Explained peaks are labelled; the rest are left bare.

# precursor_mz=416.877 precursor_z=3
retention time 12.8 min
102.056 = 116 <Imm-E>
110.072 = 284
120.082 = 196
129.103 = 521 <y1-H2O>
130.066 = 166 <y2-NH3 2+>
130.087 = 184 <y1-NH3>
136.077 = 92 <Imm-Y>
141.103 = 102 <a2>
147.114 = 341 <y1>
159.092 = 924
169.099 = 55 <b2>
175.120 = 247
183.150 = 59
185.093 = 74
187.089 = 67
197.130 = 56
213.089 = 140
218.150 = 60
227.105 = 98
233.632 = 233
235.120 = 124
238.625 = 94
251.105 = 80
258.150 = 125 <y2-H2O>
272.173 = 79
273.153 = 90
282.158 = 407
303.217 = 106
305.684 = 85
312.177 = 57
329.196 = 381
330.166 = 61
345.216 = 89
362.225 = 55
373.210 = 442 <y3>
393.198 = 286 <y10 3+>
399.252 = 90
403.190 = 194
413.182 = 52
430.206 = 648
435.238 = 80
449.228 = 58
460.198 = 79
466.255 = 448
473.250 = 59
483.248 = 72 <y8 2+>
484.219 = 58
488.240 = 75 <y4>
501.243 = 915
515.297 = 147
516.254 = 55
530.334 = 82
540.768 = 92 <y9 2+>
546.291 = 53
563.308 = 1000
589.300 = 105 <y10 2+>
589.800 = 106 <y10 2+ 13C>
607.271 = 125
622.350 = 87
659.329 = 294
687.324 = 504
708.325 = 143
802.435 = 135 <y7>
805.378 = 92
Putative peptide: APDYSVKDPEK
Est. probability: 99%
Modified residues: none
Calculated mass: 1247.6034 Da
Share of listed intensity explained: 24%
Measured neutral mass: 1247.609 Da
Likely interfering peptide: RASDAWPHGPR, 3+, precursor 417.21. Ions: y1 175.120, y2 272.173, y3 329.196, b4 430.206, y4 466.255, b5 501.243, y5 563.308, b6 687.324

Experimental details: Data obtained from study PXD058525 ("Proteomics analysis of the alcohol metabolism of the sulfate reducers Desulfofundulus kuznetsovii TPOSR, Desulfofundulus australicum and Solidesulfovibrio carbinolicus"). Experimental condition: material: cells; genotype: wild type; treatment: electron donor: methanol; dose: 20 mM; medium: sulfate basal medium with cobalt and vitamin B12; time: mid-exponential phase. Protease for the digest: trypsin. MS instrument: Orbitrap Exploris 480 | fragmentation: HCD.